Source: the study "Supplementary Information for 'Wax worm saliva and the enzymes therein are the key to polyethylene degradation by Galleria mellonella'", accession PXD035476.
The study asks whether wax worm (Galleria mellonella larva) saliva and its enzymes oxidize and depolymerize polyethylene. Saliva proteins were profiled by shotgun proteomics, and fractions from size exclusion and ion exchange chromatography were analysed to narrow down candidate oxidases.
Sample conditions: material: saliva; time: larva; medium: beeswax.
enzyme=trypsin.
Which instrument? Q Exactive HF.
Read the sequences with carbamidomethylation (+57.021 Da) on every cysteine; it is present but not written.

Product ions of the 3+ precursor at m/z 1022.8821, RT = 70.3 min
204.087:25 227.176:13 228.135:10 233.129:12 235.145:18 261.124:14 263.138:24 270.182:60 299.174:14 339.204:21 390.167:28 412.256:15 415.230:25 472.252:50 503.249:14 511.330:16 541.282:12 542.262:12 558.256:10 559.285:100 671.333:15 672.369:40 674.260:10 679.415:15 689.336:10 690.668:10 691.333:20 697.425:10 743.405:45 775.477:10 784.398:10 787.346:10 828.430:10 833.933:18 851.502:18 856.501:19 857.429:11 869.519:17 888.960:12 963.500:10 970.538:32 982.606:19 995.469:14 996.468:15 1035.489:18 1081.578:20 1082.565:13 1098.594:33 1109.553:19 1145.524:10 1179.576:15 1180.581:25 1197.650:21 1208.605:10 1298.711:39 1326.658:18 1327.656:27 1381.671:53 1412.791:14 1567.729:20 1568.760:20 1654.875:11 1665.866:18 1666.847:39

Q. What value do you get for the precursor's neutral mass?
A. M = (m/z − 1.00728) × 3 = 3065.624 Da.

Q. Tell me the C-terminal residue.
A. Lysine (K)

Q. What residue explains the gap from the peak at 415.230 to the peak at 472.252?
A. The residue matching the gap of 57.022 is glycine (G), residue mass 57.021.

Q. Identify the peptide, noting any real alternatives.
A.
- LLGQVSVTAIGNCVNELTVQNLAISGPNGK (prob. 99%)

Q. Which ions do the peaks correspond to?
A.
m/z 227.176: b2
m/z 228.135: internal QV
m/z 299.174: internal LGQ
m/z 412.256: b4
m/z 415.230: y4
m/z 472.252: y5
m/z 511.330: b5
m/z 542.262: y6-NH3
m/z 559.285: y6
m/z 672.369: y7
m/z 679.415: b7-H2O
m/z 697.425: b7
m/z 743.405: y8
m/z 851.502: b9-H2O
m/z 869.519: b9
m/z 970.538: y10
m/z 1098.594: y11
m/z 1197.650: y12
m/z 1298.711: y13
m/z 1654.875: y16

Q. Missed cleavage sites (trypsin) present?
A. It has none.

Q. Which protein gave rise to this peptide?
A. Apolipophorin isoform X1 (LOC113521068, A0A6J1X726), residues 72 to 101.